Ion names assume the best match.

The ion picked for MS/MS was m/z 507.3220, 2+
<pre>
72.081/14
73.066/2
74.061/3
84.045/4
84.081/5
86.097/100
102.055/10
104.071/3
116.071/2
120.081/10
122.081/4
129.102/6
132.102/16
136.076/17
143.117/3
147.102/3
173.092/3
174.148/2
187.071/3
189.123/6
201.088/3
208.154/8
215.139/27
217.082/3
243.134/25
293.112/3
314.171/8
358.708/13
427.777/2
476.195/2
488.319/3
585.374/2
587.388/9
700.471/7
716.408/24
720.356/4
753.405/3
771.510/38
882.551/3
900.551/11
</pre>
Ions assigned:
132.102 y(1) +L
488.319 y(4) +RTV
587.388 y(5) +V
700.471 y(6) +L
771.510 y(7) +A
900.551 y(8) +E
243.134 b(2) +IE
314.171 b(3) +A
215.139 a(2)
173.092 internal-EA-CO
201.088 internal-EA
72.081 imm. V
74.061 imm. T
84.045 imm. E-H2O
86.097 imm. L/I
102.055 imm. E
Peptide call: IEALVRTVL
Confidence: 99%
Formula: C46H84N12O13 | Error: +1.3 ppm | Bond coverage: 6 of 8 | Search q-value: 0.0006 | Source protein: Catenin beta-1 (CTNNB1, P35222) | Location: 444-452 | Taxon: Homo sapiens | Measured neutral mass: 1012.629 Da

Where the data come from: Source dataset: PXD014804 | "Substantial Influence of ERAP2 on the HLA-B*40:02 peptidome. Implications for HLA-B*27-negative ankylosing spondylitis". Source species: Homo sapiens. Sample details: strain: HMy2.C1R transfected with HLA-B*40:02; material: B lymphoblastoid cells; extract: HLA class I-bound peptides (W6/32 immunoaffinity, acid elution). Data were acquired on peptides that had not been treated with a protease. Acquisition: HCD on Q Exactive.